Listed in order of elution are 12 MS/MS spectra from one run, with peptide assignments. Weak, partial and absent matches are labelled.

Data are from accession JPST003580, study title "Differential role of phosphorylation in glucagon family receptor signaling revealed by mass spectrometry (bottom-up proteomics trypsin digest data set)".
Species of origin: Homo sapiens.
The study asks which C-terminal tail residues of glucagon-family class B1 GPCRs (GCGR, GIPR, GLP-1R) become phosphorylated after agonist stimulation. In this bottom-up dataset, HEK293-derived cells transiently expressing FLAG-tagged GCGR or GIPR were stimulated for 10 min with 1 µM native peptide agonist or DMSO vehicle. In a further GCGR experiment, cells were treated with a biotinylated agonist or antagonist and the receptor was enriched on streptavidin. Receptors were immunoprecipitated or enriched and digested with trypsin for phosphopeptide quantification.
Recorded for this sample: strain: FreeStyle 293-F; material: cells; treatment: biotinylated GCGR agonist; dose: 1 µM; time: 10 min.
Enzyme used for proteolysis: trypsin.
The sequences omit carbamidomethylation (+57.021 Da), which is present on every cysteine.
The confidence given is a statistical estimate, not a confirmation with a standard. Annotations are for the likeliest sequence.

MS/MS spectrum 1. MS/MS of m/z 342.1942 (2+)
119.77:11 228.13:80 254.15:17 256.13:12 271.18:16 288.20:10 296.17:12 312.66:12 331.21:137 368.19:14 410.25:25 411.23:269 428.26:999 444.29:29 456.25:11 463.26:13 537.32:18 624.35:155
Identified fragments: no ion series assigned
Leading candidate: unassigned

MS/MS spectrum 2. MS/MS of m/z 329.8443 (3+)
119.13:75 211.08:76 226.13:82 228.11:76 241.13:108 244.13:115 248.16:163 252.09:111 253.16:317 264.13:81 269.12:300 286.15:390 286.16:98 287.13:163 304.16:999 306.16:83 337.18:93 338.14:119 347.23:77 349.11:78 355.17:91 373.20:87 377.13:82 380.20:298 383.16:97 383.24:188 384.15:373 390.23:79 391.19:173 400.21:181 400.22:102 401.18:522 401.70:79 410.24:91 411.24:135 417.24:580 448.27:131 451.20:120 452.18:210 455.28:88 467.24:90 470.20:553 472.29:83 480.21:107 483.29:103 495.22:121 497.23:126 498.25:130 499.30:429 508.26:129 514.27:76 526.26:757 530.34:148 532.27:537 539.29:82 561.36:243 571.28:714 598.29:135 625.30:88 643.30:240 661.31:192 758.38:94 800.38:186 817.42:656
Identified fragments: 304.16 y2 | 417.24 y3 | 532.27 y4 | 571.28 b5 | 286.15 b5²⁺ | 287.13 y2-NH3 | 400.22 y3-NH3
Leading candidate: RAEVDLER
Confidence in the match: 20%
Not ruled out: ARVDELER (prob. 10%)

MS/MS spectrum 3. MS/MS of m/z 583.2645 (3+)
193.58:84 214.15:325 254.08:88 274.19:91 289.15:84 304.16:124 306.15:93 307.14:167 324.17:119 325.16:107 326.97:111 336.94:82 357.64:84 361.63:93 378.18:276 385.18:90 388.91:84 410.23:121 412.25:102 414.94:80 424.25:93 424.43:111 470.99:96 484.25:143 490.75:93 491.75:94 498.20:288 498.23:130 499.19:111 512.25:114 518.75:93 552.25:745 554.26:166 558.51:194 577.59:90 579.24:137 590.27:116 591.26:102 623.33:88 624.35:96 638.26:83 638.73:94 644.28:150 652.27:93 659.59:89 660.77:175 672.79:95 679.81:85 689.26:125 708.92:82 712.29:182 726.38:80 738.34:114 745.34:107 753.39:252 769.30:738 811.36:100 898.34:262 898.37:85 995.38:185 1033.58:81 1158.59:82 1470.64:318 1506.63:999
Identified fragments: no ion series assigned
Leading candidate: unidentified

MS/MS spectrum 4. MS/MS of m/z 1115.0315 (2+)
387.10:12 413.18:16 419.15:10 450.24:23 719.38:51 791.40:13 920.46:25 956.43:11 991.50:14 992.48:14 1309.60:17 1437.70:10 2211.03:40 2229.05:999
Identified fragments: 450.24 y3 | 719.38 y6 | 920.46 y8 | 991.50 y9 | 1309.60 b15 | 413.18 b6-H2O | 2229.05 precursor
Leading candidate: GAGSSAFSQSSGTLASNPATFQR
Confidence in the match: 60%

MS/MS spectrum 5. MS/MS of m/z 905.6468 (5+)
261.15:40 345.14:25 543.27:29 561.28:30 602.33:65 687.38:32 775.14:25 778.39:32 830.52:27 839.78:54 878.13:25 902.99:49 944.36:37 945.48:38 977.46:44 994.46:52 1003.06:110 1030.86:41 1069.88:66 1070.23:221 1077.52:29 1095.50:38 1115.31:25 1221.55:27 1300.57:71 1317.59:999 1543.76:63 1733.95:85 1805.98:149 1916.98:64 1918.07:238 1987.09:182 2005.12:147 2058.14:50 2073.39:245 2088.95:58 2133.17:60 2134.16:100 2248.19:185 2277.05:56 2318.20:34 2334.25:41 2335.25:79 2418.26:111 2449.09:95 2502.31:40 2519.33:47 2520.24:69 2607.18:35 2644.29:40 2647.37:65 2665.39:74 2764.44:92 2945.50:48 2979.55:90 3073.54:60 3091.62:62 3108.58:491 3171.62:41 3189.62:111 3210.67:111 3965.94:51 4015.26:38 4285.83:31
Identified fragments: no ion series assigned
Leading candidate: no peptide assigned

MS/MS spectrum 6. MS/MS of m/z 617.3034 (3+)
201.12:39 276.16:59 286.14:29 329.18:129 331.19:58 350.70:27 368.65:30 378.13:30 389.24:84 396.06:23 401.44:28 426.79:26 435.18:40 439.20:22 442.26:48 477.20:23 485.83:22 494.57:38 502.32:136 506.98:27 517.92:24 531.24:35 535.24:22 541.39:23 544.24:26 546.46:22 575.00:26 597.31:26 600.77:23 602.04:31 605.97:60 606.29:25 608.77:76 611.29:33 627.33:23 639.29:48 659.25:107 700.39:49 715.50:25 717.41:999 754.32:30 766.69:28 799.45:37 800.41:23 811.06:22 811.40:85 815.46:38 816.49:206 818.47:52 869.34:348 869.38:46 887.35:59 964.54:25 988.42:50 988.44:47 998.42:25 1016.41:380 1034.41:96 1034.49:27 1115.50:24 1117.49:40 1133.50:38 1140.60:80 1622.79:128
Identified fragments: 276.16 y2 | 389.24 y3 | 502.32 y4 | 717.41 y6 | 816.49 y7 | 597.31 y10²⁺ | 811.40 y14²⁺ | 286.14 b3 | 887.35 b8 | 1034.41 b9 | 1133.50 b10 | 700.39 y6-NH3 | 350.70 y6-NH3²⁺ | 799.45 y7-NH3 | 639.29 b6-H2O | 754.32 b7-H2O | 869.34 b8-H2O | 435.18 b8-H2O²⁺ | 1016.41 b9-H2O | 608.77 b11-H2O²⁺ | 201.12 a2 | 611.29 precursor-H2O³⁺ | 329.18 internal TNL | 378.13 internal FDD
Leading candidate: EVGSHFDDFVTNLIEK
Confidence in the match: 99%

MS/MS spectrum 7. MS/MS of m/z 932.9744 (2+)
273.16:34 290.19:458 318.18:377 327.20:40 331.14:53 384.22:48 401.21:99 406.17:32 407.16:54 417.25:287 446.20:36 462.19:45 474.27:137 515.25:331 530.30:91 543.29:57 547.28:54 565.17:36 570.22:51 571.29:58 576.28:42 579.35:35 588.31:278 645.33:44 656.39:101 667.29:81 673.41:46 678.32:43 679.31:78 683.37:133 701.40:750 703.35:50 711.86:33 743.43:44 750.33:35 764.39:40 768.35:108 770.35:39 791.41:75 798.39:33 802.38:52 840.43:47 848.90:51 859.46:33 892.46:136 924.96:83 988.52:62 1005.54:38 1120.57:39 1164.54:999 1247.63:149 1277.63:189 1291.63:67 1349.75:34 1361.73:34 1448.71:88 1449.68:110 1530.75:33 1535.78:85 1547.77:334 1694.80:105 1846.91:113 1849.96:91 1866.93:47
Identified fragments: no ion series assigned
Leading candidate: no reliable match

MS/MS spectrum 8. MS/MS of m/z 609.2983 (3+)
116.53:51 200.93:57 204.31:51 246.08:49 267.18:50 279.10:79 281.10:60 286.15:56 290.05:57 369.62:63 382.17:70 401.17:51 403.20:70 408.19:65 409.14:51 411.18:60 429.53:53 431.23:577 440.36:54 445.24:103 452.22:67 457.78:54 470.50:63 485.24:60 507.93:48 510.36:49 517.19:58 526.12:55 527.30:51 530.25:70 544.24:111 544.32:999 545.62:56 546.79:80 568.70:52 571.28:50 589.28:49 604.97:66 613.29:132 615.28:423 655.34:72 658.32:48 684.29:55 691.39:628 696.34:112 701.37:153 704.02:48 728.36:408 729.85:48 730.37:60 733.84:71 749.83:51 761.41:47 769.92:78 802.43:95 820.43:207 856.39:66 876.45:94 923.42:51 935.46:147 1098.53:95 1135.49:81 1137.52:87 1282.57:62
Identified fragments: 431.23 y3 | 544.32 y4 | 691.39 y5 | 820.43 y6 | 935.46 y7 | 1098.53 y8 | 452.22 b5 | 615.28 b6 | 728.36 b7 | 1135.49 b10 | 1282.57 b11 | 286.15 y2-NH3 | 527.30 y4-NH3 | 802.43 y6-H2O | 279.10 internal YD | 445.24 internal PAYI | 544.24 internal PDPAY
Leading candidate: APDPAYIYDEFLQQR
Confidence in the match: 99%

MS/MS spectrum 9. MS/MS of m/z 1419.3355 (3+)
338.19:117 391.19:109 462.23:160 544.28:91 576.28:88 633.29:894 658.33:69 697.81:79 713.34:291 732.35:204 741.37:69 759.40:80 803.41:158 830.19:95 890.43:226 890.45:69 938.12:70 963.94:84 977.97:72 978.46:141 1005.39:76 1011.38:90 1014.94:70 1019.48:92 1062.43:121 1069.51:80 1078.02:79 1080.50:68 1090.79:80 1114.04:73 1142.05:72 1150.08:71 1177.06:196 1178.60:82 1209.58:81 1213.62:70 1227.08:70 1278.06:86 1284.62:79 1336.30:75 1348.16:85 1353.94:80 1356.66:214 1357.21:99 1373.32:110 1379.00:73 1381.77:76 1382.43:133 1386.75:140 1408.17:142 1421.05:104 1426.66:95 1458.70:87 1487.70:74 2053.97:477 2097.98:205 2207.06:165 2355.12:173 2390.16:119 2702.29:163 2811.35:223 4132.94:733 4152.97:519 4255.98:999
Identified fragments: no ion series assigned
Leading candidate: unassigned

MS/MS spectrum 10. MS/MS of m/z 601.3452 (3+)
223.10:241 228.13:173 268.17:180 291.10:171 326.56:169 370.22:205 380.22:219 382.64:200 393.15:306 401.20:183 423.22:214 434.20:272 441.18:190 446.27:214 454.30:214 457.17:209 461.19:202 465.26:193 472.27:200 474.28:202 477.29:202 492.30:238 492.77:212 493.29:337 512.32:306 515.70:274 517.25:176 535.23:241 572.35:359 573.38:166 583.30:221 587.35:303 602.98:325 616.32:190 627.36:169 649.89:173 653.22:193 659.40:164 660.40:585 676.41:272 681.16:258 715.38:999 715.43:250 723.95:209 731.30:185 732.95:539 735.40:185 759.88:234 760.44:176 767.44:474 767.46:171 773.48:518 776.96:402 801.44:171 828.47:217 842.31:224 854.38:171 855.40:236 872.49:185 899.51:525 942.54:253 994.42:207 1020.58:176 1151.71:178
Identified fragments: 446.27 y4 | 660.40 y6 | 773.48 y7 | 512.32 y9²⁺ | 1151.71 y11 | 676.41 y13²⁺ | 732.95 y14²⁺ | 723.95 y14-H2O²⁺ | 767.46 y15-H2O²⁺ | 223.10 a2
Leading candidate: SYSISIGAHLLTLLSAR
Confidence in the match: 90%

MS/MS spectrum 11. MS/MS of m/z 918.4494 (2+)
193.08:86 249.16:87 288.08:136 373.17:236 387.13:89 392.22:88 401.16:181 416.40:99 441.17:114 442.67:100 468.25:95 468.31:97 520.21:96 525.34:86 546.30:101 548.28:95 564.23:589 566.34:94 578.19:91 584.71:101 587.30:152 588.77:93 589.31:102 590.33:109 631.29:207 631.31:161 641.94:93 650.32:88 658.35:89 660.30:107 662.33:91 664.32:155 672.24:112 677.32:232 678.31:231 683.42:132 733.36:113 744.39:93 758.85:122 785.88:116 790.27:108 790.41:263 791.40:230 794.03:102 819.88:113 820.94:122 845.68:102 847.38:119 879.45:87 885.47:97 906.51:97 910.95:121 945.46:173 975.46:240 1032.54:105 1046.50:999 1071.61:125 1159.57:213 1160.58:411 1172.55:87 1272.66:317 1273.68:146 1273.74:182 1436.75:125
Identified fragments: 733.36 y5 | 847.38 y6 | 975.46 y7 | 1046.50 y8 | 1159.57 y9 | 1272.66 y10 | 288.08 b3 | 401.16 b4 | 564.23 b5 | 677.32 b6 | 790.41 b7 | 373.17 a4
Leading candidate: DGDLYILAQNFFYEK
Confidence in the match: 99%

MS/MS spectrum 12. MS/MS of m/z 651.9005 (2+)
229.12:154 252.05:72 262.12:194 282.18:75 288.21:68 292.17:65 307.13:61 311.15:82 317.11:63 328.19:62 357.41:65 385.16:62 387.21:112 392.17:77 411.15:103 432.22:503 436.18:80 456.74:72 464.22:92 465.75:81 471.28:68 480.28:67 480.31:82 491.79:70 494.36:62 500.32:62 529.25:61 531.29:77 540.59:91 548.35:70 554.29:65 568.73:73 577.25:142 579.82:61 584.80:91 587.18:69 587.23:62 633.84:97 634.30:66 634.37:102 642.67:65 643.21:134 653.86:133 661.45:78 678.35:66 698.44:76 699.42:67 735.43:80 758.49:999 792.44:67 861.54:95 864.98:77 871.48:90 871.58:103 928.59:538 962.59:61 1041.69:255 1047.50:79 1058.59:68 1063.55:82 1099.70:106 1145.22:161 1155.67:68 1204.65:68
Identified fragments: no ion series assigned
Leading candidate: no reliable match